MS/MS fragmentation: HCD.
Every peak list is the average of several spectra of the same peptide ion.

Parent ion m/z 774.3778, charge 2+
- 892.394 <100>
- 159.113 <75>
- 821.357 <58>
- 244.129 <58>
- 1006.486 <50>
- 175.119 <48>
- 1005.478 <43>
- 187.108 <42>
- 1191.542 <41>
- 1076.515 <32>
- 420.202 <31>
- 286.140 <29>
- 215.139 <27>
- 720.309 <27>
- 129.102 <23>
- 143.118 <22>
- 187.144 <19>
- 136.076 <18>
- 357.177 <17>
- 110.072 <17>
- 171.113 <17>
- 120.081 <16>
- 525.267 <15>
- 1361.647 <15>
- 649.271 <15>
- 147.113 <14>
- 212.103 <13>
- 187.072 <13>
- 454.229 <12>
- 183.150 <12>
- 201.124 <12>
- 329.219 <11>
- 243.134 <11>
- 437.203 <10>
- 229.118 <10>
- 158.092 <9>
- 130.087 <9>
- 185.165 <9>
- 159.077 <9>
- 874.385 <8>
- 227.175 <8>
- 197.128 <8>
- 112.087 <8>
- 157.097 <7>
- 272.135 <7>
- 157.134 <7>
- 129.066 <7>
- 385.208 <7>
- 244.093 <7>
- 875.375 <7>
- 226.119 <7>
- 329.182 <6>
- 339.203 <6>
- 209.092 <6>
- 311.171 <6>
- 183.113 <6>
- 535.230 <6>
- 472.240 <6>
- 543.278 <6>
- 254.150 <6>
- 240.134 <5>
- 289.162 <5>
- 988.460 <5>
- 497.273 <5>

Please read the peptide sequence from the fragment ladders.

The precursor appears at m/z 774.3778 with charge 2+; its neutral mass is 1546.741 Da.

Here is the y series, read from the C-terminus and starting from water plus a proton (19.018):
y1 175.119: +156.101 = R
y2 289.162: +114.043 = N
y3 420.202: +131.040 = M
y4 535.230: +115.028 = D
y5 649.271: +114.041 = N
y6 720.309: +71.038 = A
y7 821.357: +101.048 = T
y8 892.394: +71.037 = A
y9 1005.478: +113.084 = L/I
y10 1076.515: +71.037 = A
y11 1191.542: +115.027 = D
y13 1361.647: +170.105 = a mass that would fit A + V, or G + L/I
From: last y ion; to: whole peptide (MH+); difference: 186.10 = a mass that would fit S + V

From the N-terminus, the b series, with one proton (1.007) as its origin:
b2 187.108: +186.101 = a mass that would fit S + V
b3 244.129: +57.021 = G
b5 472.240: +228.111 = a mass that would fit D + L/I, or E + V, or M + P
b6 543.278: +71.038 = A

Joining the ladders at b 244.129 and y 1191.542: 113.08 = L/I

These singly charged ions give only part of the sequence: [186.101]GLDALATANDMNR. I and L are not distinguished.

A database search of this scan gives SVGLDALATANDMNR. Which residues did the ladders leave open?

SV weighs 186.100, for the gap of 186.101.
Whole peptide: calculated 1546.741 Da, measured 1546.741.

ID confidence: 99%
Peak assignments: immonium R-NH3 at 112.087; VG-CO internal at 129.102; GL-CO internal at 143.118; VG internal at 157.097; y1-NH3 at 158.092; DA-CO internal at 159.077; a2 at 159.113; GL internal at 171.113; y1 at 175.119; DA internal at 187.072; b2 at 187.108; LD-CO internal at 201.124; b3-H2O at 226.119; LD internal at 229.118; b3 at 244.129; y2-NH3 at 272.135; GLD internal at 286.140; y2 at 289.162; b4-H2O at 339.203; GLDA internal at 357.177; VGLD internal at 385.208; y3 at 420.202; b5-H2O at 454.229; b5 at 472.240; b6-H2O at 525.267; y4 at 535.230; b6 at 543.278; y5 at 649.271; y6 at 720.309; y7 at 821.357; y8-H2O at 874.385; y8-NH3 at 875.375; y8 at 892.394; y9-NH3 at 988.460; y9 at 1005.478; y9 isotope at 1006.486; y10 at 1076.515; y11 at 1191.542; y13 at 1361.647